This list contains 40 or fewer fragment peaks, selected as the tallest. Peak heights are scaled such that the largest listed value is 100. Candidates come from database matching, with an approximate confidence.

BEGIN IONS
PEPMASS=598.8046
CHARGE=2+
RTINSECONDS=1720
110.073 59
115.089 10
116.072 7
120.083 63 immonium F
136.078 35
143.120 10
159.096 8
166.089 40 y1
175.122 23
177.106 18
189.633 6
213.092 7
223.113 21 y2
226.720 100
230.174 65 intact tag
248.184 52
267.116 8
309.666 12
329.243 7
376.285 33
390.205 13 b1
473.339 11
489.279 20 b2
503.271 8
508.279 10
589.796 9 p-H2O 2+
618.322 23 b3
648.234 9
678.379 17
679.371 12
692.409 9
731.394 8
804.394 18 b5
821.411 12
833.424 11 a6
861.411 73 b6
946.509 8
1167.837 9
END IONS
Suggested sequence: (tmt)-C(cam)VEEGGIGF, 99%
Modifications: a TMT 6/10/11-plex tag on the N-terminus and carbamidomethylation on C1
Chemical formula: C49[13C]4H82N11[15N]O17S
Theoretical neutral mass: 1195.5746 Da
Intensity explained: 41%
Measured neutral mass: 1195.595 Da
Specificity: one end was not made by the enzyme

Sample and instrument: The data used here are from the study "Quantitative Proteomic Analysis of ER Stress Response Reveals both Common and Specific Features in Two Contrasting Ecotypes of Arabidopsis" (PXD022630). Organism(s): Arabidopsis thaliana. Sample details: material: whole seedlings. Enzyme: trypsin. The measurements used Q Exactive as the mass spectrometer and HCD for fragmentation.